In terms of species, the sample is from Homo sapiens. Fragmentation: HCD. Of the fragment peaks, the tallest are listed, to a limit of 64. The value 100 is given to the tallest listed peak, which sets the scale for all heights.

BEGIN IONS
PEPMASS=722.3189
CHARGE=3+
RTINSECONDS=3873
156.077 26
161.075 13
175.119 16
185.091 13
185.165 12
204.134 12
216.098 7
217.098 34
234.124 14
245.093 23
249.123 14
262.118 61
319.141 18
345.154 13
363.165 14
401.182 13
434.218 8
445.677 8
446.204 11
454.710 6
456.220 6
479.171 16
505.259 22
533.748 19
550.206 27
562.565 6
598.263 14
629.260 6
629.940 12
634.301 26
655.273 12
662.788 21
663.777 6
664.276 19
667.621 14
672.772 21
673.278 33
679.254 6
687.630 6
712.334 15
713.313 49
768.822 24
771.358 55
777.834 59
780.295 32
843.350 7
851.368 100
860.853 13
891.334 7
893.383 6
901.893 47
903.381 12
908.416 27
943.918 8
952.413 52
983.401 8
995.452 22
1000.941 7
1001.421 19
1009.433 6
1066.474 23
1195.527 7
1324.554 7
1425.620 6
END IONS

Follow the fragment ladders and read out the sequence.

Precursor m/z = 722.3189, charge = 3+, neutral mass = 2163.935 Da.

y ladder as read from the C-terminus, with water plus a proton (19.018) as the base:
y1 175.119: +156.101 = R
y3 434.218: +259.099 = possibly C(+57.02) + V, or M + Q (order not shown)
y4 505.259: +71.041 = A
y5 634.301: +129.042 = E
y6 771.358: +137.057 = H
y7 908.416: +137.058 = H
y8 995.452: +87.036 = S
y9 1066.474: +71.022 = A
y10 1195.527: +129.053 = E
y11 1324.554: +129.027 = E
y12 1425.620: +101.066 = T
MH+ - last y ion: 739.32 = unidentified residues

The b series goes from the N-terminus, and its starting value is a proton (1.007):
b2 262.118: +261.111 = possibly F + N (order not shown)
b3 363.165: +101.047 = T

Joining the ladders at b 363.165 and y 1425.620: 377.16 = unidentified residues

From these steps alone: [261.111 Da]T[377.16 Da]TEEASHHEA[259.099 Da]R.

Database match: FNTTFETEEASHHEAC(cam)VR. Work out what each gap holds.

261.111 = FN (calculated 261.111)
377.16 = TFE (calculated 377.159)
259.099 = C(cam)V (calculated 259.099)
Whole peptide: calculated 2163.928 Da, measured 2163.935.

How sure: confident
Peak identities:
- 175.119: y1+
- 216.098: NT internal
- 234.124: a2+
- 245.093: b2-NH3+
- 249.123: TF internal
- 262.118: b2+
- 345.154: b3-H2O+
- 363.165: b3+
- 434.218: y3+
- 446.204: b4-H2O+
- 454.710: y7++
- 505.259: y4+
- 533.748: y9++
- 598.263: y10++
- 634.301: y5+
- 662.788: y11++
- 713.313: y12++
- 768.822: y13-H2O++
- 771.358: y6+
- 777.834: y13++
- 851.368: y14++
- 893.383: y15-NH3++
- 901.893: y15++
- 908.416: y7+
- 952.413: y16++
- 995.452: y8+
- 1009.433: y17++
- 1066.474: y9+
- 1195.527: y10+
- 1324.554: y11+
- 1425.620: y12+